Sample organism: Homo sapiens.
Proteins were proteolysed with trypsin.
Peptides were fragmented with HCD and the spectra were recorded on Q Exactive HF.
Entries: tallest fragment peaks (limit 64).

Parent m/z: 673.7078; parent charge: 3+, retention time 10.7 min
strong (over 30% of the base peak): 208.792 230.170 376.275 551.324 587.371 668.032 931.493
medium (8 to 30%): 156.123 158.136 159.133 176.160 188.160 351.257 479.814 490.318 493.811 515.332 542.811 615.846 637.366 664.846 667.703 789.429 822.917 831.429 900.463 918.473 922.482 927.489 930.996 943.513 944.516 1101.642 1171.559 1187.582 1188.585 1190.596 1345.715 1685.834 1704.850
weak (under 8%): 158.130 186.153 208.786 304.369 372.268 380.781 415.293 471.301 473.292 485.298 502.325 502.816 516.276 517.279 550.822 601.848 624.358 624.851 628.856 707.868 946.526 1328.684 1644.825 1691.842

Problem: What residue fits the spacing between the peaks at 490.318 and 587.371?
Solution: The residue mass of proline (P) is 97.053, which matches the gap of 97.053.

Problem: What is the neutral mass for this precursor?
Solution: Subtract 1.00728 from the m/z and multiply the result by 3: 2018.102 Da.

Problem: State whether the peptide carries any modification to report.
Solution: Yes, it has a TMT 6/10/11-plex tag on the N-terminus, a TMT 6/10/11-plex tag on K1 and a TMT 6/10/11-plex tag on K11.

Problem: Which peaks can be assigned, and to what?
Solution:
tag ion 230.170
b2++ 372.268
y1 376.275
y2-NH3 473.292
b4-NH3++ 485.298
y2 490.318
b4++ 493.811
b5-NH3++ 542.811
b5++ 551.324
y3 587.371
b6++ 615.846
b7-NH3++ 664.846
prec-H2O+++ 667.703
prec-NH3+++ 668.032
b8-H2O++ 707.868
y5 789.429
y6-H2O 900.463
y6 918.473
b5 1101.642
b7-NH3 1328.684
b7 1345.715

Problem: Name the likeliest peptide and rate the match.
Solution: (tmt)-K(tmt)RNEDEDSPNK(tmt)
How sure: secure, 99%

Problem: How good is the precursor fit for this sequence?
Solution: The calculated m/z comes out at 673.7073, for an error of +0.7 ppm.

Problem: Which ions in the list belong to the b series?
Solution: b2, b4, b5, b6 and b7.

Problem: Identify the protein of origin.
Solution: Large ribosomal subunit protein eL31 (RPL31, P62899), residues 91 to 101.

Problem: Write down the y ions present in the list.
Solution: y1, y2, y3, y5 and y6.